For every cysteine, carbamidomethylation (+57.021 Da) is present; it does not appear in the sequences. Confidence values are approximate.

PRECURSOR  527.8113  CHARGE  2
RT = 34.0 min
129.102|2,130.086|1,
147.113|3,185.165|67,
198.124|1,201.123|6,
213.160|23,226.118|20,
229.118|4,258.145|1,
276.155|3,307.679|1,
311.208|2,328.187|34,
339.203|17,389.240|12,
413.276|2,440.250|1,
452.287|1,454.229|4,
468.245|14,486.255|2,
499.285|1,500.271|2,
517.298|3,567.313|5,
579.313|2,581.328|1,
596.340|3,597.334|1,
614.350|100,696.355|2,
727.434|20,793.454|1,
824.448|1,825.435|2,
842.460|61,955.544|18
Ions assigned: 147.113 is y1 +K, 276.155 is y2 +E, 389.240 is y3 +I, 517.298 is y4 +Q, 614.350 is y5 +P, 307.679 is y5++, 727.434 is y6 +I, 842.460 is y7 +D, 955.544 is y8 +L, 213.160 is b2 +VL, 328.187 is b3 +D, 129.102 is y1-H2O, 130.086 is y1-NH3, 258.145 is y2-H2O, 499.285 is y4-H2O, 500.271 is y4-NH3, 596.340 is y5-H2O, 824.448 is y7-H2O, 825.435 is y7-NH3, 185.165 is a2, 198.124 is int. PQ-CO, 201.123 is int. LD-CO, 226.118 is int. PQ, 229.118 is int. LD, 339.203 is int. IPQ, 452.287 is int. IPQI, 454.229 is int. DIPQ, 468.245 is int. PQIE
Possible sequences: {"VLDIPQIEK": 0.99}
Molecular formula: C48H83N11O15 | Mass error: +1.0 ppm | Intensity explained: 95% | Cleavages seen: 8 of 8 | From protein: PKD domain containing protein (Fjoh_0604, A5FMD4) | Protein positions: 103-111

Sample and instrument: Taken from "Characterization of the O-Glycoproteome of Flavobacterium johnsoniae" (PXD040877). Biological source: Flavobacterium johnsoniae UW101. The sample was digested using trypsin. Mass spectrometer: Orbitrap Fusion Lumos.